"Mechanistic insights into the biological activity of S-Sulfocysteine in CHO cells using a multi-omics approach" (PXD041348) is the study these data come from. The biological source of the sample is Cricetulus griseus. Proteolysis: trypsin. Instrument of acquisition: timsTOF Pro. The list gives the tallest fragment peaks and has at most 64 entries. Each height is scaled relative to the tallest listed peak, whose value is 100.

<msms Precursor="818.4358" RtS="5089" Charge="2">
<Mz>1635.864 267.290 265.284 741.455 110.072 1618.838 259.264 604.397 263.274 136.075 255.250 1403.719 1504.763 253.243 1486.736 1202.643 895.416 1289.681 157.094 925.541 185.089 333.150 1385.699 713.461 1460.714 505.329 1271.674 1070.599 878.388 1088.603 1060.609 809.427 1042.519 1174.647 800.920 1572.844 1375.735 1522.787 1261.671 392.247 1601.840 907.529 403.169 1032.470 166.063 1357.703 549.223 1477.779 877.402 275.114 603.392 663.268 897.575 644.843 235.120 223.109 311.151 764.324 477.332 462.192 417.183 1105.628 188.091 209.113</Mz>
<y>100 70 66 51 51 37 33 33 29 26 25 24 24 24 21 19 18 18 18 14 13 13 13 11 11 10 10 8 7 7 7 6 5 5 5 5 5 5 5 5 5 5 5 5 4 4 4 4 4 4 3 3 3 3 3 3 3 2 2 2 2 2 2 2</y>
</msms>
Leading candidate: [TMTpro]-SIVHPSYNSNTL
Confidence in the match: firm
Other contenders: n/a
Theoretical neutral mass: 1634.8589 Da
Precursor mass error: -1.1 ppm
Explained intensity: 52%
Cleavages seen: 10 of 11
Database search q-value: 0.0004
Source protein: Serine protease 1 (PRSS1, P00760)
Species: Bos taurus
Neutral mass: 1634.857 Da
Cleavage: one end was not made by the enzyme
Order taken from the database: P5-S6
Identified fragments:
110.07,imm(H)
136.08,imm(Y)
235.12,internal-HP
392.25,b1
477.33,a2
505.33,b2
604.40,b3
663.27,internal-PSYNSN
713.46,a4
741.46,b4
809.43,prec-H2O 2+
877.40,y8-H2O
878.39,y8-NH3
895.42,y8
907.53,b6-H2O
925.54,b6
1032.47,y9
1060.61,a7
1070.60,b7-H2O
1088.60,b7
1174.65,a8
1202.64,b8
1271.67,b9-H2O
1289.68,b9
1385.70,b10-H2O
1403.72,b10
1504.76,b11
1635.86,prec